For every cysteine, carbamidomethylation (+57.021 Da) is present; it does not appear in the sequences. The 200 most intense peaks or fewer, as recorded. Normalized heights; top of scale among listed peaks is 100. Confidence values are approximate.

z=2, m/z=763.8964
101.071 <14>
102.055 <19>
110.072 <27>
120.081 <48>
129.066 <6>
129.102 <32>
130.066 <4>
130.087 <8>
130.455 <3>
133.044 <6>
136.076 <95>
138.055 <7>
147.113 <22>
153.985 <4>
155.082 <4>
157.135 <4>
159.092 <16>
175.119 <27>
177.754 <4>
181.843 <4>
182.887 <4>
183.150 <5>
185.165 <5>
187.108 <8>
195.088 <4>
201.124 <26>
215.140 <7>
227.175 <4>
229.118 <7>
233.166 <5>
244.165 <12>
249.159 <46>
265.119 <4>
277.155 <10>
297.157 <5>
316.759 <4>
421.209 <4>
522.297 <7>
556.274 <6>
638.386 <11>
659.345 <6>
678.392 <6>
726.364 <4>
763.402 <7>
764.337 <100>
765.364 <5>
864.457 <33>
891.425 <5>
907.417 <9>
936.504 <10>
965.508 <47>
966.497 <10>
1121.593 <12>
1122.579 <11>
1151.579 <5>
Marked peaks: 175.12 -> y1 +R | 678.39 -> y6 | 864.46 -> y8 +GE | 965.51 -> y9 +T | 1121.59 -> y11 +GV | 277.16 -> b2 +LY | 249.16 -> a2 | 201.12 -> int VT | 102.06 -> immonium E | 136.08 -> immonium Y
Top hit: LYEGVTGEGVYAIR (high)
Theoretical neutral mass: 1525.7777 Da; Intensity explained: 40%; Bond coverage: 6 of 13; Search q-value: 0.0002; Observed mass: 1525.778 Da; Order taken from the database: L1-Y2, G4-V5, G7-E8, G9-I13

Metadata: Sample from Trypanosoma brucei. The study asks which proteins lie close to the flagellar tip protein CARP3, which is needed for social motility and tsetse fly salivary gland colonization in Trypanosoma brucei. Sample conditions: material: cells; time: bloodstream form. Protein cleavage by trypsin. The spectra were recorded on Q Exactive. Note that fragments of known charge are reported as if singly charged.